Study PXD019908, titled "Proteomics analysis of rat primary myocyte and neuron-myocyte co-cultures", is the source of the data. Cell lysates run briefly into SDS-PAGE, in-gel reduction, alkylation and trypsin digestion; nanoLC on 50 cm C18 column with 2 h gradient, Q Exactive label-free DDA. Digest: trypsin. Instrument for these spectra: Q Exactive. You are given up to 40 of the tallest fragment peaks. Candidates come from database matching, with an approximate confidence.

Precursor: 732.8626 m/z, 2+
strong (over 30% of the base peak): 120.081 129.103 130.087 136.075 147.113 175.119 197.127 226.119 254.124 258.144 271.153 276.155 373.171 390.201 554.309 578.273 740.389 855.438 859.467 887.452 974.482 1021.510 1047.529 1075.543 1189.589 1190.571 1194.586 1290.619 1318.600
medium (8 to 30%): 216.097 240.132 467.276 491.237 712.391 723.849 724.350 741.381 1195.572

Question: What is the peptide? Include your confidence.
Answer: NRPVSWFSTNEK
Conf.: firm, 99%

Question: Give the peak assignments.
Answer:
* 147.113 = y1
* 276.155 = y2
* 390.201 = y3
* 491.237 = y4
* 578.273 = y5
* 1194.586 = y10
* 271.153 = b2
* 467.276 = b4
* 554.309 = b5
* 740.389 = b6
* 887.452 = b7
* 974.482 = b8
* 1075.543 = b9
* 1189.589 = b10
* 1318.600 = b11
* 129.103 = y1-H2O
* 130.087 = y1-NH3
* 258.144 = y2-H2O
* 373.171 = y3-NH3
* 254.124 = b2-NH3
* 712.391 = a6
* 859.467 = a7
* 723.849 = p-H2O++
* 724.350 = p-NH3++
* 216.097 = int TN
* 120.081 = immonium F

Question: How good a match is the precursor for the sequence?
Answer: Taking 732.8651 as the calculated m/z, the error equals -3.5 ppm.

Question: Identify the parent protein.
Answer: Leukocyte surface antigen CD47 (Cd47, P97829), residues 129 to 140.

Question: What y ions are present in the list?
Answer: y1, y2, y3, y4, y5 and y10.